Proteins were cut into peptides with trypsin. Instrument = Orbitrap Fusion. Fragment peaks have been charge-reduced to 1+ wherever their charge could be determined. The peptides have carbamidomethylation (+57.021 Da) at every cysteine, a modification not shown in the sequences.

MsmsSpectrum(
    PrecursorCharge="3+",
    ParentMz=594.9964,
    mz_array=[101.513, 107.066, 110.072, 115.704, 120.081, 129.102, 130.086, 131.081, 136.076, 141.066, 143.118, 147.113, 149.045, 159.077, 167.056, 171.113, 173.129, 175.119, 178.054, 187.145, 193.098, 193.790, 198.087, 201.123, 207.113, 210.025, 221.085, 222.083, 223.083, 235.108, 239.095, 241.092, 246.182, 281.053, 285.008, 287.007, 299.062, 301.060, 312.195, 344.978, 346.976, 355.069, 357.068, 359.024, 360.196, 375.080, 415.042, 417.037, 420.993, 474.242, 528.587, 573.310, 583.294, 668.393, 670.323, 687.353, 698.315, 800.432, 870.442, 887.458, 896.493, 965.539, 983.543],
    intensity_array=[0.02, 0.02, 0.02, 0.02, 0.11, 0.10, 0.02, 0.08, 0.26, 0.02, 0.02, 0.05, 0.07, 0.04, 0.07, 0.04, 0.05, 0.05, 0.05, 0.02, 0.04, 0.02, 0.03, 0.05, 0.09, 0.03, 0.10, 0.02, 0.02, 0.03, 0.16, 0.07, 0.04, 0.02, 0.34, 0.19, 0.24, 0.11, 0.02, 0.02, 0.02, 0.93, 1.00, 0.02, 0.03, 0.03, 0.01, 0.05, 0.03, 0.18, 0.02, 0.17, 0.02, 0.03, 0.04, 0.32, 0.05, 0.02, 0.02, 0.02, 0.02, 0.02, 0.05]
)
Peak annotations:
ion	m/z
y1	175.12
y3	360.20
y4	474.24
y5	573.31
y6	687.35
y7	800.43
y8	887.46
b3	312.20
b6	668.39
b8	896.49
b9	983.54
y6-NH3	670.32
y8-NH3	870.44
b9-H2O	965.54
a2	171.11
Sequence: TPIKLDIDSLNVNNAR - 99%
Chemical formula: C76H131N23O26
Calculated mass: 1781.9636 Da
Precursor error: +2.1 ppm
Share of listed intensity explained: 17%
Bond coverage: 9 of 15
Measured neutral mass: 1781.967 Da